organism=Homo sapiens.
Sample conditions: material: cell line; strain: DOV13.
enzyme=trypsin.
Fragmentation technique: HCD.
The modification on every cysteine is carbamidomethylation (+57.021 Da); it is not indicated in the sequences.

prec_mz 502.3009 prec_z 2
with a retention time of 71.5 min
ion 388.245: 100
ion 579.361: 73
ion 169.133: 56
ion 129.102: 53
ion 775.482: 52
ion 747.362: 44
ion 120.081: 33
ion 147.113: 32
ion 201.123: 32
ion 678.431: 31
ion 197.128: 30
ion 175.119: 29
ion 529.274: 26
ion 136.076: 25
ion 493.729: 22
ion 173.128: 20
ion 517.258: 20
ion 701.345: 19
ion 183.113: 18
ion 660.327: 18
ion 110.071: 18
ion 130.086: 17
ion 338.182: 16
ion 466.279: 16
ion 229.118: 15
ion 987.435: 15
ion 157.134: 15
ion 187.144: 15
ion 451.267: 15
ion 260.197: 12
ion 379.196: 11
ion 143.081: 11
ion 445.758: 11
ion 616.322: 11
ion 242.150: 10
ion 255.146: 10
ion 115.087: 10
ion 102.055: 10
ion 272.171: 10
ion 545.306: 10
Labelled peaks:
- y1 +K, 147.11
- y3 +YR, 466.28
- y4 +L, 579.36
- y5 +V, 678.43
- y6 +P, 775.48
- y6++, 388.25
- y7++ +D, 445.76
- b2 +LD, 229.12
- y1-H2O, 129.10
- y1-NH3, 130.09
- a2, 201.12
- internal PV-CO, 169.13
- internal PV, 197.13
- immonium Y, 136.08
Best hit: LDPVLYRK
Confidence: very high, 99%
Molecular formula: C47H78N12O12
Monoisotopic mass: 1002.5862 Da
Mass error: +1.0 ppm
Matched intensity: 55%
Cleavages seen: 6 of 7
Protein: Golgi apparatus protein 1 (GLG1, Q92896)
Position in protein: 559-566
Organism: Homo sapiens
Precursor neutral mass: 1002.587 Da
Order not shown by the fragments: Y6-R7